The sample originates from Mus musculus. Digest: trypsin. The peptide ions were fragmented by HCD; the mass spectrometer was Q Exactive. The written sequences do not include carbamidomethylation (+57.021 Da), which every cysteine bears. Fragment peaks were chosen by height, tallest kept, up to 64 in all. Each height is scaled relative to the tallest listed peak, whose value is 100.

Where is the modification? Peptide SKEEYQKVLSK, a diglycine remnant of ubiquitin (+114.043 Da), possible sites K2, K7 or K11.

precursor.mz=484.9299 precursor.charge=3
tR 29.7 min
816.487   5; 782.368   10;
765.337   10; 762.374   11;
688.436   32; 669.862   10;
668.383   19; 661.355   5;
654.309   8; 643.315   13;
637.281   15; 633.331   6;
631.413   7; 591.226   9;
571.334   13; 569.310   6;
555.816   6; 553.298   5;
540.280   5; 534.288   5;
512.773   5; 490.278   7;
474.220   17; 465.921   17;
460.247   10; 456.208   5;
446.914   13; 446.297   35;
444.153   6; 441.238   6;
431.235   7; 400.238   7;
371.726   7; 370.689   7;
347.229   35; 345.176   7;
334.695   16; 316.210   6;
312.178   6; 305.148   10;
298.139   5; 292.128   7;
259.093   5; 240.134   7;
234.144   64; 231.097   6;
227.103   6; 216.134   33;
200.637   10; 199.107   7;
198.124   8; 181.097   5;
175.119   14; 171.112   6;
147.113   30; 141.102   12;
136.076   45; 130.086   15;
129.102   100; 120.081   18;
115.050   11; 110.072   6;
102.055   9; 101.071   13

It is K7, and not K11, that fits y2 at 234.144, y3 at 347.229 and y4 at 446.297. b4 at 474.220, b5 at 637.281 and y5 at 688.436: consistent with K7, not with K2. With the modification at K7, the peptide reads SKEEYQK[GG]VLSK.

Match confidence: 0.99
Peaks accounted for:
101.071	Imm-Q
102.055	Imm-E
129.102	y1-H2O
130.086	y1-NH3
136.076	Imm-Y
147.113	y1
198.124	b2-H2O
199.107	b2-NH3
216.134	b2
231.097	internal-EE-CO
234.144	y2
259.093	internal-EE
292.128	internal-YQ
345.176	b3
347.229	y3
400.238	y6-NH3^2
446.297	y4
456.208	b4-H2O
474.220	b4
490.278	y7^2
633.331	internal-YQK[GG]V
637.281	b5
688.436	y5
765.337	b6
816.487	y6